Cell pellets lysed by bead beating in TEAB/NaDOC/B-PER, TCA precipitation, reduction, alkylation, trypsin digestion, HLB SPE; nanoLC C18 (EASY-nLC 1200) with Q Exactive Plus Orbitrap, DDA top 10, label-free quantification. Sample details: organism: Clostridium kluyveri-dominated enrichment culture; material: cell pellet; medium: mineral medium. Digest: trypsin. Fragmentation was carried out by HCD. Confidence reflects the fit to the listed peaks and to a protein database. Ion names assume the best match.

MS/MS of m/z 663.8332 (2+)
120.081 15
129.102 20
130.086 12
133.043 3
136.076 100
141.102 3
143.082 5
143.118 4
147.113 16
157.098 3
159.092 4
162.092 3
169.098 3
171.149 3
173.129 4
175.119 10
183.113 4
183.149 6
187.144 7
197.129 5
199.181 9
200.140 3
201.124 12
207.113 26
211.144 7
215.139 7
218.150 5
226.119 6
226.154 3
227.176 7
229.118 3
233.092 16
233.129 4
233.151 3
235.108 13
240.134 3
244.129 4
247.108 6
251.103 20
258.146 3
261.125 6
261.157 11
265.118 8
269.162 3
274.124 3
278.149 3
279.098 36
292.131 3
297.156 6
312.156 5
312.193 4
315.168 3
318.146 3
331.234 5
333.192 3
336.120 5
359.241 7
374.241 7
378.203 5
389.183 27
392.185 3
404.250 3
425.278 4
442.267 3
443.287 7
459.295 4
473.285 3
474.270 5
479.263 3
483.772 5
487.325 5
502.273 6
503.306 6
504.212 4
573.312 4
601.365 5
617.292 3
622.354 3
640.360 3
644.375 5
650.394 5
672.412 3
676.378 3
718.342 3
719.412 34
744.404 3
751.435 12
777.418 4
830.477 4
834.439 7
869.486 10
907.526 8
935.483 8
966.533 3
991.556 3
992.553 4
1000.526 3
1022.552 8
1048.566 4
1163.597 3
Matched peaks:
147.113  y_1 +K
218.150  y_2 +A
331.234  y_3 +I
459.295  y_4 +Q
622.354  y_5 +Y
719.412  y_6 +P
834.439  y_7 +D
935.483  y_8 +T
1048.566  y_9 +L
1163.597  y_10 +D
279.098  b_2 +YD
392.185  b_3 +L
129.102  y_1-18
130.086  y_1-17
200.140  y_2-18
201.124  y_2-17
442.267  y_4-17
251.103  a_2
389.183  internal PYQ
504.212  internal DPYQ
136.076  Y immonium
Proposed peptide: YDLTDPYQIAK [secure]
Chemical formula: C61H91N13O20
Intensity explained: 44%
Bond coverage: 10 of 10
Precursor neutral mass: 1325.652 Da
Order not shown by the fragments: none